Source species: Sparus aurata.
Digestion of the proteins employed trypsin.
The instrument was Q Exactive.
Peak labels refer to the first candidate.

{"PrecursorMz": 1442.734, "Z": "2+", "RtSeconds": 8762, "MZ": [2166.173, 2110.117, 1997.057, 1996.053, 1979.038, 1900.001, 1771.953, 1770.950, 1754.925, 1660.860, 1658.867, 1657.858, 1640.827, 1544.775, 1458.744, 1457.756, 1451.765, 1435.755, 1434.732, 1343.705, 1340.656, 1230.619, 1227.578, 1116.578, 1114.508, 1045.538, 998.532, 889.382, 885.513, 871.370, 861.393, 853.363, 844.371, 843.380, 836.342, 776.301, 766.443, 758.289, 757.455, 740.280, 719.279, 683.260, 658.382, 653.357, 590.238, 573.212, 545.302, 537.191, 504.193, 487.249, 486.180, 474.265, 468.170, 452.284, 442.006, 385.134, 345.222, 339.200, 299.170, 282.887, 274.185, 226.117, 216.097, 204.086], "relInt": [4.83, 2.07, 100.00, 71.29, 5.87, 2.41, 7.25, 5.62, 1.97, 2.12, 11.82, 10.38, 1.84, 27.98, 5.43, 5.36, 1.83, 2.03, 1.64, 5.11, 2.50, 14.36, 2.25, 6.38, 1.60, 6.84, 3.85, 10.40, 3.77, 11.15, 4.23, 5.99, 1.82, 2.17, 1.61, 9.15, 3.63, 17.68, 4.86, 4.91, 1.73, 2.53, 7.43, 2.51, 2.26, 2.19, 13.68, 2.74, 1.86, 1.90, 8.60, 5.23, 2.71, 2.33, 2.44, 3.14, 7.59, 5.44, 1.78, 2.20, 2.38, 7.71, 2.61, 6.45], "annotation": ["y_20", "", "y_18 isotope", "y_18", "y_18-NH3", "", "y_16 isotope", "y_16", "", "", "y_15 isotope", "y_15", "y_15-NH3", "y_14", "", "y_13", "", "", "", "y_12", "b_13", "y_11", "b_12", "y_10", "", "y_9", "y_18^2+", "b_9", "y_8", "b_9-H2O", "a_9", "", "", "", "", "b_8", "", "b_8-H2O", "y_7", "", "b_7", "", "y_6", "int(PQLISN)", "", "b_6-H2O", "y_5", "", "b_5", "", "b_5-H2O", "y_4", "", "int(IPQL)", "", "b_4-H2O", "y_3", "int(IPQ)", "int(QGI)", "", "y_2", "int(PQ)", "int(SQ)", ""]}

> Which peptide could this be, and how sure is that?
EGTDTSQGIPQLISNINAC(cam)QVIAEAVR
Match confidence: 0.99
Alternatives: n/a

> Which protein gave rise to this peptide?
T-complex protein 1 subunit eta (CCT7, A0A671TU70), residues 31 to 57.

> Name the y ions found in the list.
y2, y3, y4, y5, y6, y7, y8, y9, y10, y11, y12, y13, y14, y15, y16, y18 and y20.

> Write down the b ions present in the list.
b5, b7, b8, b9, b12 and b13.

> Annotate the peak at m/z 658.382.
Peak m/z 658.382 -> y_6: the last 6 residues (IAEAVR), charge 1+.